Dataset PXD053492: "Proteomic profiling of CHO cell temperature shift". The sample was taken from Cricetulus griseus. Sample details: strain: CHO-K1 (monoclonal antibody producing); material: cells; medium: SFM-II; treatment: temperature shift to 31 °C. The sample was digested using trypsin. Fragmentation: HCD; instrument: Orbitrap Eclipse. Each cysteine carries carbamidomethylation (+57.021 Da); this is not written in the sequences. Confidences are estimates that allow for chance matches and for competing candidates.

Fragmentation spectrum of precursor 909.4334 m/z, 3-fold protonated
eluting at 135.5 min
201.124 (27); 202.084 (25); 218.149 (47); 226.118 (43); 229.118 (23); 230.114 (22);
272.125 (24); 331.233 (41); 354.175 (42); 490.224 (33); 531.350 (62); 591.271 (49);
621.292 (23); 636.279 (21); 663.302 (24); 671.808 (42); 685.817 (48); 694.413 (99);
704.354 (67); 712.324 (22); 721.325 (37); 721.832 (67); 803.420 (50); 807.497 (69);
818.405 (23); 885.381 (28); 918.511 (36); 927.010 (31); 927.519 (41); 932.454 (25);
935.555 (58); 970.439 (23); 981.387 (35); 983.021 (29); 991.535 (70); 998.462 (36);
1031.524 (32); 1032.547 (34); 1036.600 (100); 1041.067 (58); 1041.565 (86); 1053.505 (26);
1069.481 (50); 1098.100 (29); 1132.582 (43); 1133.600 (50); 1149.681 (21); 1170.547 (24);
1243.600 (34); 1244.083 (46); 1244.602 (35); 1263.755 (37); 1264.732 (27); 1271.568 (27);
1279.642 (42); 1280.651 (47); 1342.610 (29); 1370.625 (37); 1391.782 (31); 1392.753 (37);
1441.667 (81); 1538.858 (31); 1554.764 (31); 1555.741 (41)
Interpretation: QMMEEGFQPQQLFTDLVLTGEER (prob. 90%)
Modifications: none
Monoisotopic mass: 2725.2728 Da
Precursor error: +2.1 ppm
Share of listed intensity explained: 17%
Bonds covered: 9 of 22
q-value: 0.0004
Order not fixed by the main ion series: Q1-Q8, P9-Q11, D15-L16, G20-R23
Peak labels: y4 (490.224); y5 (591.271); y6 (704.354); y7 (803.420); y9 (1031.524); y10 (1132.582); y11 (1279.642); y12 (1392.753); b8 (981.387); y11 isotope (1280.651)
Likely also present: VSDDTVMHLATAEALVEADKFQNLTQLYSLLAK [z=4] - y2 (218.149); y3 (331.233); y5 (531.350); y6 (694.413); y7 (807.497); y8 (935.555); b9 (998.462); y9 (1036.600); y10 (1149.681); b11 (1170.547); b13 (1370.625); y12 (1391.782); b14 (1441.667); y13 (1538.858)